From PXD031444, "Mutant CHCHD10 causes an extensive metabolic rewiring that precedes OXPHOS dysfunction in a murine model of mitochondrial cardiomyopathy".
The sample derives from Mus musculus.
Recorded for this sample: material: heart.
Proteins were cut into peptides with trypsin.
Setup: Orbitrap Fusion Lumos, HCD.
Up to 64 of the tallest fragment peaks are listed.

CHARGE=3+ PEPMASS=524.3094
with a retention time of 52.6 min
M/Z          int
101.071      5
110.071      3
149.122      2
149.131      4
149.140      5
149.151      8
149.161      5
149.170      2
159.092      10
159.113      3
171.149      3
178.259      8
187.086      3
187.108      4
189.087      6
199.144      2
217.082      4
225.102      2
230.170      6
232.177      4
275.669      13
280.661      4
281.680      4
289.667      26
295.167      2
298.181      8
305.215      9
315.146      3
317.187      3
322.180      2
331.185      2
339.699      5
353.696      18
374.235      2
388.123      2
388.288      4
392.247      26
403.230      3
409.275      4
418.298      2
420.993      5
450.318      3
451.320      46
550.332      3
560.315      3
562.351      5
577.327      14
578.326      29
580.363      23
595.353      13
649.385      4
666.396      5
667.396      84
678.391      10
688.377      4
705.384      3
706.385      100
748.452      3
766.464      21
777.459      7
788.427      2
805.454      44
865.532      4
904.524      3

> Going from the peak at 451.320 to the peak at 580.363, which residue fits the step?
Measured gap 129.043 versus residue mass 129.043: a match to glutamate (E).

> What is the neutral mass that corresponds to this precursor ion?
1569.906 Da; that is (m/z − 1.00728) times 3.

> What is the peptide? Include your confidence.
- [TMTpro]-SWQVVSEK[TMTpro]	99%

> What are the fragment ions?
y1: 451.320
y2: 580.363
y3: 667.396
y4: 766.464
y5: 865.532
b1: 392.247
b2: 578.326
b3: 706.385
b4: 805.454
b5: 904.524
y2-H2O: 562.351
y2-H2O++: 281.680
y3-H2O: 649.385
y4-H2O: 748.452
b2-H2O: 560.315
b3-H2O: 688.377
b4-NH3: 788.427
a2: 550.332
a3: 678.391
a4: 777.459
VS-CO internal: 159.113
VV-CO internal: 171.149
VS internal: 187.108
SE-CO internal: 189.087
VV internal: 199.144
SE internal: 217.082
WQ internal: 315.146
imm(Q): 101.071
imm(W): 159.092
whole tag: 305.215